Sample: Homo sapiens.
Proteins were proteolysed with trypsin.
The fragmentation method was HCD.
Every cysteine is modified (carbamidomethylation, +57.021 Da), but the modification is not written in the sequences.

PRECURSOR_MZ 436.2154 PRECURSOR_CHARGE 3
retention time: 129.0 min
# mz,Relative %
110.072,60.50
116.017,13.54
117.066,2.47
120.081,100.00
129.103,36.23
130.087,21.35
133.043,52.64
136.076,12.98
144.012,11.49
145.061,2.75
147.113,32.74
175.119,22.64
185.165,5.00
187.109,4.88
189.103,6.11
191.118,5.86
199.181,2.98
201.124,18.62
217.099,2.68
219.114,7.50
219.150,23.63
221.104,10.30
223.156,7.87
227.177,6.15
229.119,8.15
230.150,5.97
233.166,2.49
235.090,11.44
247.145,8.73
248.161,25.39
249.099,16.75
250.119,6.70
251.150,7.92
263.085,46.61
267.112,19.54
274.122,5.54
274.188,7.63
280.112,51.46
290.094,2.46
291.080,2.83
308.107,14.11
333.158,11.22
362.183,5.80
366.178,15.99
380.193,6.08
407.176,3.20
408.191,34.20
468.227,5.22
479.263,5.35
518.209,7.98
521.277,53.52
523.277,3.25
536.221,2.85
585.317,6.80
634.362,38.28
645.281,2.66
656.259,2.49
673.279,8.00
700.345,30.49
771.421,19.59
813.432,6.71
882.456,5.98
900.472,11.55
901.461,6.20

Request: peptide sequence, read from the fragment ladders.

Taking the precursor at m/z 436.2154 with its charge of 3+, we get a neutral mass of 1305.624 Da.

y ladder as read from the C-terminus, with water plus a proton (19.018) as the base:
y1 147.113: +128.095 = K
y2 248.161: +101.048 = T
y3 408.191: +160.030 = C(+57.02)
y4 521.277: +113.086 = L/I
y5 634.362: +113.085 = L/I
y6 771.421: +137.059 = H
y7 900.472: +129.051 = E
From the end of the y ladder to the whole peptide (MH+): 406.16 = a gap, left open

Reading from the N-terminal end, the b series starts at a proton (1.007):
b2 308.107: +307.100 = a gap that may be C(+57.02) + F (this step gives no order)
b3 407.176: +99.069 = V
b4 536.221: +129.045 = E
b5 673.279: +137.058 = H

So far the sequence reads <gap 307.100>VEHLLCTK, with masses in place of the unread parts. I and L are not distinguished.

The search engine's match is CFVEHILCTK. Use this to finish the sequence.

C[Carbamidomethyl]F weighs 307.099, for the gap of 307.100.
Peptide mass: 1305.621 Da (calculated).

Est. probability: 99%
Peaks accounted for: 110.072 immonium H; 120.081 immonium F; 129.103 y1-18; 130.087 y1-17; 133.043 a1; 147.113 y1; 199.181 IL-28 internal; 201.124 VE-28 internal; 219.150 FV-28 internal; 223.156 HI-28 internal; 227.177 IL internal; 229.119 VE internal; 230.150 y2-18; 247.145 FV internal; 248.161 y2; 249.099 EH-18 internal; 251.150 HI internal; 267.112 EH internal; 274.122 LC internal; 280.112 a2; 290.094 b2-18; 308.107 b2; 362.183 EHI-18 internal; 366.178 VEH internal; 380.193 EHI internal; 407.176 b3; 408.191 y3; 479.263 VEHI internal; 518.209 b4-18; 521.277 y4; 536.221 b4; 634.362 y5; 645.281 a5; 673.279 b5; 771.421 y6; 882.456 y7-18; 900.472 y7